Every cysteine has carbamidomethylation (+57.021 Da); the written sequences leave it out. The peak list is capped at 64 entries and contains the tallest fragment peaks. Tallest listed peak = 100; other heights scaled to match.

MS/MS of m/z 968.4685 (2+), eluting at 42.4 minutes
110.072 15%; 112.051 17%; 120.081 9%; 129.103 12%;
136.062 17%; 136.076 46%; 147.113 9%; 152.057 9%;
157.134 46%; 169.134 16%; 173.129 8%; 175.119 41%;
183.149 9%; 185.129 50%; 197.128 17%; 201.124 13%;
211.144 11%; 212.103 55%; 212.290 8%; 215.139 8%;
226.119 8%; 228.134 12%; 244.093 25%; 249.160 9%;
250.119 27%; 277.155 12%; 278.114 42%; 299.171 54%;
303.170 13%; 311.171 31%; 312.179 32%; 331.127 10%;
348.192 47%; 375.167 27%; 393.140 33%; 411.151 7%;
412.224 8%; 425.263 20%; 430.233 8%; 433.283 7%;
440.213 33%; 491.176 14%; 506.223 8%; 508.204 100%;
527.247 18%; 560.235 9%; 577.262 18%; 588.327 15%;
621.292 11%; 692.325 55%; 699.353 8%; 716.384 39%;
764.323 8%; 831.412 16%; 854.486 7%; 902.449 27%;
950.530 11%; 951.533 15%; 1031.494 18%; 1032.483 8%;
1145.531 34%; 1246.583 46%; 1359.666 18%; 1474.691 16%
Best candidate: AINYDLTNEADQYLHR
Estimated confidence: highly likely
Modifications: none
Molecular formula: C84H126N24O29
Calculated monoisotopic mass: 1934.9123 Da
Precursor error: +5.3 ppm
Intensity explained: 54%
Cleavages seen: 14 of 15
Protein: ATP-dependent RNA helicase SUB2 (SUB2, Q07478)
Protein's organism: Saccharomyces cerevisiae
Assigned peaks:
110.072  immonium H
136.076  immonium Y
157.134  a2
175.119  y1
185.129  b2
197.128  LT-H2O internal
215.139  LT internal
228.134  IN internal
244.093  NE internal
249.160  YL-CO internal
250.119  NY-CO internal
277.155  YL internal
278.114  NY internal
299.171  b3
312.179  y2
393.140  NYD internal
425.263  y3
506.223  INYD internal
560.235  b5-NH3
577.262  b5
588.327  y4
699.353  y5-NH3
716.384  y5
831.412  y6
902.449  y7
1031.494  y8
1145.531  y9
1246.583  y10
1359.666  y11
1474.691  y12

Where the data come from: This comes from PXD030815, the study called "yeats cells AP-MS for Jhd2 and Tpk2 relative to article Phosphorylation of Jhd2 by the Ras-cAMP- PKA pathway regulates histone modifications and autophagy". The sample was sourced from Saccharomyces cerevisiae. Experimental condition: material: affinity-purified protein complexes from cell lysate; medium: YPD rich medium; time: grown to OD600 1.0; extract: anti-FLAG or IgG bead affinity purification, on-bead trypsin digest. The peptides come from proteins digested with trypsin. The measurements used Q Exactive HF as the mass spectrometer and HCD for fragmentation.